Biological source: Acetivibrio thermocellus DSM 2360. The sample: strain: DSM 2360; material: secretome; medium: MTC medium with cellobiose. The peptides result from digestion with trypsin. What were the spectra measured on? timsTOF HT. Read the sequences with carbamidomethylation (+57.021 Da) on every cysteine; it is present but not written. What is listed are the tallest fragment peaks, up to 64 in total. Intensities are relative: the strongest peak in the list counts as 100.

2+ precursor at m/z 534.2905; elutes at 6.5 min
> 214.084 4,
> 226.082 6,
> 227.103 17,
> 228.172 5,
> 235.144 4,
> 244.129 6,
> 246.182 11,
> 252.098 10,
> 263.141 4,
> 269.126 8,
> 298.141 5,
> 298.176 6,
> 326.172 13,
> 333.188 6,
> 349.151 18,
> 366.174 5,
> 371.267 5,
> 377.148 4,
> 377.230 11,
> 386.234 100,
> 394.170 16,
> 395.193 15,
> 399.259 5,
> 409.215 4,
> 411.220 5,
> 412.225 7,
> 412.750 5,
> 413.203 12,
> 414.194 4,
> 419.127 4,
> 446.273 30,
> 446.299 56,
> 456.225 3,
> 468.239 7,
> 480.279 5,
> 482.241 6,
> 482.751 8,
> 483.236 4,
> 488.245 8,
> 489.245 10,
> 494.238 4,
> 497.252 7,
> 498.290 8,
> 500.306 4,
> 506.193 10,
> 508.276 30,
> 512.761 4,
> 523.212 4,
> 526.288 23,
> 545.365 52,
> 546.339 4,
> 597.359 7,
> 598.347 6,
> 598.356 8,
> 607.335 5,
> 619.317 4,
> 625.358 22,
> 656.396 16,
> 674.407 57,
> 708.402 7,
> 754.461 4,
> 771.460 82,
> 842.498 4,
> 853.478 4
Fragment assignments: b2 at 226.08, internal PE at 227.10, y2-H2O at 228.17, y2 at 246.18, a3 at 269.13, internal APE at 298.14, internal PEV at 326.17, a4 at 366.17, b4-NH3 at 377.15, y7-H2O++ at 377.23, y7++ at 386.23, b4 at 394.17, internal VSLV at 399.26, y8-H2O++ at 412.75, internal PEVS at 413.20, y4 at 446.30, b5-NH3 at 506.19, b5 at 523.21, internal PEVSL at 526.29, y5 at 545.37, internal PEVSLV at 625.36, y6-H2O at 656.40, y6 at 674.41, y7 at 771.46, y8 at 842.50
Possible sequences:
1. [Gln->pyro-Glu]-QNAPEVSLVK | firm
Mods: cyclisation to pyroglutamate on the N-terminus | Molecular formula: C47H78N12O16 | Calculated mass: 1066.5659 Da | Bonds covered: 6 of 9 | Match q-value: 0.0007 | Protein: Periplasmic binding protein/LacI transcriptional regulator (Cthe_0393, A3DCF2) | Residues: 189-198 | Neutral mass: 1066.566 Da | Order taken from the database: Q1-N2, S7-L8, V9-K10